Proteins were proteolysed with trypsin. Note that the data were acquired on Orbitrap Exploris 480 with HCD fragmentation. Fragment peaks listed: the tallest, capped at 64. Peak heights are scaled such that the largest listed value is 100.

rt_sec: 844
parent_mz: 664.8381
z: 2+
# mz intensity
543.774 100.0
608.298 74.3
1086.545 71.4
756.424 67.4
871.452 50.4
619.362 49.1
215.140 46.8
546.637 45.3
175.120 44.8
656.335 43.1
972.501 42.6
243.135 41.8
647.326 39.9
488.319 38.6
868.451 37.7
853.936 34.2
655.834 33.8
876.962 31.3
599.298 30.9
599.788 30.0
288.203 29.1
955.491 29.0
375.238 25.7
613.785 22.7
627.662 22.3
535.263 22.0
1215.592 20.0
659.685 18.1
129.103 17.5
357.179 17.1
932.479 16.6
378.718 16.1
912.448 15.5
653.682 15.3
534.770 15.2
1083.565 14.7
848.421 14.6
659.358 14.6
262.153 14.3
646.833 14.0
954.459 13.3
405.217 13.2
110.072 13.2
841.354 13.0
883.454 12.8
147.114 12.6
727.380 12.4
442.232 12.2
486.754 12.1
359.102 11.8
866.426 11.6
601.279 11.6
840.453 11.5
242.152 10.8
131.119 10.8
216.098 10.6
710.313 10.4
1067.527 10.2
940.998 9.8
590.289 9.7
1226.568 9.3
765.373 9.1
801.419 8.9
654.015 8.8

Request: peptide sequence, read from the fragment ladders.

The neutral mass calculated from the precursor m/z 664.8381 and charge 2+ is 1327.662 Da.

Beginning at water plus a proton (19.018), read the y ions from the C-terminus:
y1 175.120: +156.102 = R
y2 262.153: +87.033 = S
y3 375.238: +113.085 = L/I
y4 488.319: +113.081 = L/I
y5 619.362: +131.043 = M
y6 756.424: +137.062 = H
y7 871.452: +115.028 = D
y8 972.501: +101.049 = T
y9 1086.545: +114.044 = N
y10 1215.592: +129.047 = E
Step from the final y ion to the whole peptide (MH+): 113.08 = L/I

b ladder (N-terminus first), start = proton (1.007):
b2 243.135: +242.128 = a gap that may be E + L/I, or K + N (this step gives no order)
b3 357.179: +114.044 = N
b ion 710.313: +353.134 = residues left unassigned
b ion 841.354: +131.041 = M
b ion 1067.527: +226.173 = possibly L/I + L/I
From the end of the b ladder to the whole peptide (MH+, less water): 243.13 = a gap that may be D + K, or R + S (this step gives no order)

Matched peptide: IENTDHMILSR. Calculated mass: 1327.655 Da. The mass differences alone cannot distinguish L from I.

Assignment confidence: 99%
Peak identities:
175.120: y1
262.153: y2
375.238: y3
488.319: y4
619.362: y5
756.424: y6
378.718: y6++
871.452: y7
972.501: y8
486.754: y8++
1086.545: y9
543.774: y9++
1215.592: y10
608.298: y10++
243.135: b2
357.179: b3
710.313: b6
841.354: b7
1067.527: b9
534.770: y9-H2O++
535.263: y9-NH3++
599.298: y10-H2O++
599.788: y10-NH3++
215.140: a2
655.834: parent-H2O++
216.098: internal NT
110.072: imm H
656.335: parent-H2O++ iso1